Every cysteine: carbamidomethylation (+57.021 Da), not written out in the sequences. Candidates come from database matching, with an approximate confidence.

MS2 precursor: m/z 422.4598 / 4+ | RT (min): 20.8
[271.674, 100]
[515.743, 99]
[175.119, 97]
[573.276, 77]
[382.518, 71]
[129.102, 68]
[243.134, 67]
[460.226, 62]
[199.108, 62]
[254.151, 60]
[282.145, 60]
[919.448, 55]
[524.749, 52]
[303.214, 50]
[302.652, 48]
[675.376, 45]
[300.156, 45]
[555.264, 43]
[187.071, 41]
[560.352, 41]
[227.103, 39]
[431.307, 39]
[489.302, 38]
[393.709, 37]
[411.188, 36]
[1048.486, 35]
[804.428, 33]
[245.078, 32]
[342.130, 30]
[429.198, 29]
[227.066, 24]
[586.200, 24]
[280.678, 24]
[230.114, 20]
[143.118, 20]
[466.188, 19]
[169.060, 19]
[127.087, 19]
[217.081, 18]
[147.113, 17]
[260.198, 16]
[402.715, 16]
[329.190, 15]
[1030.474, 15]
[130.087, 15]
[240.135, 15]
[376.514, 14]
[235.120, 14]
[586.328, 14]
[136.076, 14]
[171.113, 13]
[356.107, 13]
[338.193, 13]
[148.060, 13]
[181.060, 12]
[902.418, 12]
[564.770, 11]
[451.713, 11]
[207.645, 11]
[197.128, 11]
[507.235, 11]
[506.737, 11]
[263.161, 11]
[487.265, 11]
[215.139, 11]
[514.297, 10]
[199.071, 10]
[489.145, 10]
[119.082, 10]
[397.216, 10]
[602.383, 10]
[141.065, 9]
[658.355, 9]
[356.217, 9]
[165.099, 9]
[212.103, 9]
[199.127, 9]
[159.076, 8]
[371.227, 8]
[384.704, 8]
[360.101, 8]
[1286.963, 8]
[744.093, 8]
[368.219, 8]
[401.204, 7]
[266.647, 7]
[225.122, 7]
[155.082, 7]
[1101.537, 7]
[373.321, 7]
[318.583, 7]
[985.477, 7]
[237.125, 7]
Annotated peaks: y1 (175.119) | y2 (303.214) | y3 (431.307) | y4 (560.352) | y4++ (280.678) | y5 (675.376) | y5++ (338.193) | y6 (804.428) | y6++ (402.715) | y7 (919.448) | y7++ (460.226) | y8 (1048.486) | y8++ (524.749) | y9++ (573.276) | y9+++ (382.518) | b2 (187.071) | b3 (300.156) | b4 (429.198) | y3-NH3++ (207.645) | y4-H2O++ (271.674) | y5-NH3 (658.355) | y5-H2O++ (329.190) | y6-H2O++ (393.709) | y7-NH3 (902.418) | y7-NH3++ (451.713) | y8-H2O (1030.474) | y8-H2O++ (515.743) | b2-H2O (169.060) | b3-H2O (282.145) | b4-H2O (411.188) | a2 (159.076) | a4 (401.204) | int GL-CO (143.118) | int GL (171.113) | int PE-CO (199.108) | int LE-CO (215.139) | int ED-CO (217.081) | int LE-H2O (225.122) | int ED-H2O (227.066) | int PE (227.103) | int LE (243.134) | int ED (245.078) | int PED (342.130) | int LEL (356.217) | int DED (360.101) | int EDED (489.145) | int PEDED (586.200)
Putative IDs:
1. EGLELPEDEDEKKR | 0.99
Mass error: -0.4 ppm | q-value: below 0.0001 | Species: Echinococcus multilocularis | Stretches of unproven order: E1-G2

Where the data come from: The sample was taken from Echinococcus multilocularis. Recorded for this sample: material: metacestode vesicle tissue; method: nanoLC C18, Q Exactive, data-dependent label-free. Proteolytic enzyme: trypsin. Peptide fragmentation: HCD.